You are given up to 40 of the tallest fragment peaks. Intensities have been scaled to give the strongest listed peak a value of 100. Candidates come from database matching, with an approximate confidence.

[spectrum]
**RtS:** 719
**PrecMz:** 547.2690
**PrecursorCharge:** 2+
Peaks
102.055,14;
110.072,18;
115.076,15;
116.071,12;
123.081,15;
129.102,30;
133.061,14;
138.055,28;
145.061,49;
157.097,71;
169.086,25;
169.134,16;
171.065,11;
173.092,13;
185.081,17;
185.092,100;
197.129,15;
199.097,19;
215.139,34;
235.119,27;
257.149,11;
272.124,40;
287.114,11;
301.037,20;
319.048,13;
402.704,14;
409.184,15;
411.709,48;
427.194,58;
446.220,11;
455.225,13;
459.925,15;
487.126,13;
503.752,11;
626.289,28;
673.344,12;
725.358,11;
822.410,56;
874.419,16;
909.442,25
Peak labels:
110.07,imm. H
157.10,a2
169.13,PV-CO internal
185.09,b2
197.13,PV internal
235.12,PH internal
272.12,b3
402.70,y8-H2O++
409.18,y4-H2O
411.71,y8++
427.19,y4
446.22,y9-H2O++
455.23,y9++
503.75,y10++
626.29,y6
725.36,y7
822.41,y8
909.44,y9
Assignment: SPSPVAQPHSS [confident]
PTMs: none; Calculated mass: 1092.5200 Da; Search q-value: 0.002; From protein: Phosphatidylinositol-binding clathrin assembly protein (Picalm, Q7M6Y3); Protein's organism: Mus musculus; Neutral mass: 1092.523 Da

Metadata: This sample is of Mus musculus origin. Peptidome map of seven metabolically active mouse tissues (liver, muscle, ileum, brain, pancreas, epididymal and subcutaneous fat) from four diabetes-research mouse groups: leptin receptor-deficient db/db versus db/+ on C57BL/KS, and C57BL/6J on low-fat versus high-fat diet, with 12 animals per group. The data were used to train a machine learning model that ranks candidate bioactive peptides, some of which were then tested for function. The peptides under study were measured in the absence of a protease digestion step. Fragmentation was carried out by HCD.